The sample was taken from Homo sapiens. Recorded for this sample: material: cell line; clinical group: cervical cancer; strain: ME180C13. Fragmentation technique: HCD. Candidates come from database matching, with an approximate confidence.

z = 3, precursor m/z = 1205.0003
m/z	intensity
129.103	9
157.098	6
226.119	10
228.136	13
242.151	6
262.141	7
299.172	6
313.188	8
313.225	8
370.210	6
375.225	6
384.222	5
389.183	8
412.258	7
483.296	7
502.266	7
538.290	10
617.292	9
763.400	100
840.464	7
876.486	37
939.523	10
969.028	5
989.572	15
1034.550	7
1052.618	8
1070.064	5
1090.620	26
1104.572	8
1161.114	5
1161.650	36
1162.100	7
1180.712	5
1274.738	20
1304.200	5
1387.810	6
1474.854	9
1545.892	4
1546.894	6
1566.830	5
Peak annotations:
262.141,y2 +DK
375.225,y3 +L
538.290,y4 +Y
763.400,y6 +PQ
876.486,y7 +I
989.572,y8 +I
1090.620,y9 +T
1161.650,y10 +A
1274.738,y11 +L
1474.854,y13 +SL
1545.892,y14 +A
157.098,b2 +VG
228.136,b3 +A
412.258,b5 +IA
483.296,b6 +A
840.464,b10
939.523,b11 +V
1052.618,b12 +L
1180.712,b13 +K
969.028,b20^2
1034.550,b21^2 +M
1070.064,b22^2 +A
1104.572,b23-H2O^2
1161.114,b24-H2O^2
1304.200,b27-NH3^2
129.103,a2
226.119,internal PQ
242.151,internal GAI
313.188,internal KPS
389.183,internal PQY
502.266,internal IPQY
1546.894,y14+i
Putative peptide: VGAIAAGNSVVLKPSELSENMASLLATIIPQYLDK [high]
Modified residues: none; Monoisotopic mass: 3611.9484 Da; Taxon: Homo sapiens; Measured neutral mass: 3611.979 Da; Order taken from the database: V1-G2, I4-A5, G7-V10, P14-N20, S23-L24, P30-Q31, D34-K35